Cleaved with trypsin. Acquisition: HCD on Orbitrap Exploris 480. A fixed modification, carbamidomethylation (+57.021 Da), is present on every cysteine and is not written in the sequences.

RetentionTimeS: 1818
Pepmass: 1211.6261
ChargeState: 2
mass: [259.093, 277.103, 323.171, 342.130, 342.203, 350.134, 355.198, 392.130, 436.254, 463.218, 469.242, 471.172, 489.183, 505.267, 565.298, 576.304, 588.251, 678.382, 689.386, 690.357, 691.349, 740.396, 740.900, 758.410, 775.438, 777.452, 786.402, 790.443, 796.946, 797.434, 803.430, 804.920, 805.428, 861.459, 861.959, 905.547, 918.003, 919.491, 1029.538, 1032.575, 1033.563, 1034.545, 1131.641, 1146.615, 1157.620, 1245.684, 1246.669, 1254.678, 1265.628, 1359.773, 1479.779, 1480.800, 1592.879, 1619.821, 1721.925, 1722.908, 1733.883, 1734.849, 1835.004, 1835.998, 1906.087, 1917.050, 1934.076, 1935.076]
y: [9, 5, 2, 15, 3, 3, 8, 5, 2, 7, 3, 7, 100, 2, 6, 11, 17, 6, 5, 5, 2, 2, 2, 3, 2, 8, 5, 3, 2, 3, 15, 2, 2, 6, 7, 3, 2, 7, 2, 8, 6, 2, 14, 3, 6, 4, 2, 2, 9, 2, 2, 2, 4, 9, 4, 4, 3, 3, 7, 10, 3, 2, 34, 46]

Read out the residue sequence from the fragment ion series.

The precursor's neutral mass is 2421.238 Da, given m/z 1211.6261 and charge 2+.

y series, C-terminal end first, starting from the mass of water plus a proton (19.018):
y2 277.103: +258.085 = perhaps E + E
y3 392.130: +115.027 = D
y4 489.183: +97.053 = P
y5 588.251: +99.068 = V
y 1265.628: +677.377 = a stretch of undetermined residues
y 1619.821: +354.193 = a stretch of undetermined residues
Interval from the last y ion to the full peptide (MH+): 802.42 = a stretch of undetermined residues

Starting from a proton (1.007), the b series reads from the N-terminus:
b 342.203: +341.196 = a stretch of undetermined residues
b 505.267: +163.064 = Y
b 576.304: +71.037 = A
b 689.386: +113.082 = L/I
b 803.430: +114.044 = N
b 1029.538: +226.108 = maybe E + P; order not shown
b 1157.620: +128.082 = K
b 1254.678: +97.058 = P
b 1479.779: +225.101 = maybe P + Q; order not shown
b 1592.879: +113.100 = L/I
b 1721.925: +129.046 = E
b 1835.004: +113.079 = L/I
b 1934.076: +99.072 = V

Together the steps give [341.196]YALN[226.108]KP[225.101]LELVPD[258.085], with each open stretch written as its mass. Mass does not tell L from I, so L stands for either.

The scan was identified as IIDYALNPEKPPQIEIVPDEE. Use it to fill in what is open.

IID weighs 341.195, for the gap of 341.196.
PE weighs 226.095, for the gap of 226.108.
PQ weighs 225.111, for the gap of 225.101.
EE weighs 258.085, for the gap of 258.085.
Whole peptide: calculated 2421.232 Da, measured 2421.238.

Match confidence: high
Competing matches: IIDYALNPEKPPQLEIVPDEE - very low
Marked peaks (top candidate):
| m/z | ion |
|---|---|
| 259.09 | y2-H2O |
| 277.10 | y2 |
| 323.17 | int PPQ |
| 342.13 | int PDE |
| 342.20 | b3 |
| 350.13 | int DYA |
| 355.20 | int PEK |
| 392.13 | y3 |
| 436.25 | int PPQI |
| 463.22 | int IDYA |
| 469.24 | int NPEK |
| 471.17 | y4-H2O |
| 489.18 | y4 |
| 505.27 | b4 |
| 565.30 | int PPQIE |
| 576.30 | b5 |
| 588.25 | y5 |
| 678.38 | int PPQIEI |
| 689.39 | b6 |
| 740.40 | b13++ |
| 740.90 | b13++ iso1 |
| 775.44 | a7 |
| 786.40 | b7-NH3 |
| 796.95 | b14++ |
| 803.43 | b7 |
| 861.46 | b15++ |
| 861.96 | b15++ iso1 |
| 918.00 | b16++ |
| 1029.54 | b9 |
| 1157.62 | b10 |
| 1254.68 | b11 |
| 1265.63 | y11 |
| 1479.78 | b13 |
| 1592.88 | b14 |
| 1619.82 | y14 |
| 1721.93 | b15 |
| 1835.00 | b16 |
| 1836.00 | b16 iso1 |
| 1917.05 | b17-NH3 |
| 1934.08 | b17 |
| 1935.08 | b17 iso1 |